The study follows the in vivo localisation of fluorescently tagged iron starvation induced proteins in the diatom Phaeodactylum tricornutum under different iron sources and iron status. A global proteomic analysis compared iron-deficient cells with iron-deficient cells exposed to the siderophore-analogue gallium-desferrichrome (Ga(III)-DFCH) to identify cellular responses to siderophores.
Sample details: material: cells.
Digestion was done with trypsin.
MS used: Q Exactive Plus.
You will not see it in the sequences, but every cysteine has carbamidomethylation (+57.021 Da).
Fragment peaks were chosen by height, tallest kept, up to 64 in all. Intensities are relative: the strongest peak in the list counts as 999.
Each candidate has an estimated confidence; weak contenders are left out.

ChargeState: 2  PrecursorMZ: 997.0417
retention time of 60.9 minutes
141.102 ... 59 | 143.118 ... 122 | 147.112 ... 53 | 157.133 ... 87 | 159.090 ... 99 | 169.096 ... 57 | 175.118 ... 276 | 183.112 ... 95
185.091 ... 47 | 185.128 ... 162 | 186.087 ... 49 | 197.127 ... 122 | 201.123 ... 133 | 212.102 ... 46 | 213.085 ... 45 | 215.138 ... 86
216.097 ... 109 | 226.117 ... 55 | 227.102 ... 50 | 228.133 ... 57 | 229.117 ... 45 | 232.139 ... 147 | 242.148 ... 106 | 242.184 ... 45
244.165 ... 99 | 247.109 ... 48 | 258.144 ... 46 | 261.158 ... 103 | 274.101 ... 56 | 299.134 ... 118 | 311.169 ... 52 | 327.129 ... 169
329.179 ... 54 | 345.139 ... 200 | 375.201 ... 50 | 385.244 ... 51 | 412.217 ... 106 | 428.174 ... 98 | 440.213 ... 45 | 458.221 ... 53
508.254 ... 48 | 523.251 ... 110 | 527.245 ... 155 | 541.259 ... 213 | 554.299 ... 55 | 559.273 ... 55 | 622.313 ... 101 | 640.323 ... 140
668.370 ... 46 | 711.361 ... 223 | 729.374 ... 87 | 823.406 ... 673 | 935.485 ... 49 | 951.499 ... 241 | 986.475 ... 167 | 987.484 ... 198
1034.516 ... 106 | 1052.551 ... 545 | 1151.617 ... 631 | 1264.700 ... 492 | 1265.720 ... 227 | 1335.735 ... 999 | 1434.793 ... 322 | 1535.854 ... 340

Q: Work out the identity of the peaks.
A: 157.133 = AL-CO internal, 175.118 = y1, 183.112 = TV-H2O internal, 185.128 = AL internal, 197.127 = LT-H2O internal, 201.123 = TV internal, 215.138 = LT internal, 216.097 = SGA internal, 232.139 = y2, 242.148 = GAL internal, 274.101 = b3, 327.129 = b4-H2O, 329.179 = SGAL internal, 345.139 = b4, 385.244 = ALTV internal, 440.213 = b5-H2O, 458.221 = b5, 508.254 = y4, 541.259 = b6-H2O, 559.273 = b6, 640.323 = b7-H2O, 668.370 = y12++, 711.361 = b8-H2O, 729.374 = b8, 823.406 = y7, 951.499 = y8, 1052.551 = y9, 1151.617 = y10, 1264.700 = y11, 1335.735 = y12, 1434.793 = y13, 1535.854 = y14

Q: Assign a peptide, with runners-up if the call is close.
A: ESGALTVAIVTKPFAFEGR (0.99)

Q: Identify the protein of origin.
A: Cell division protein FtsZ (PTTT1_LOCUS50652, A0A8J9TYS6), residues 99 to 117.

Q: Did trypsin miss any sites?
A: Zero.

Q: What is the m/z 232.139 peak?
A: That peak, m/z 232.139, is y2: the last 2 residues (GR), charge 1+.

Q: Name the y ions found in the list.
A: y1, y2, y4, y7, y8, y9, y10, y11, y12, y13 and y14.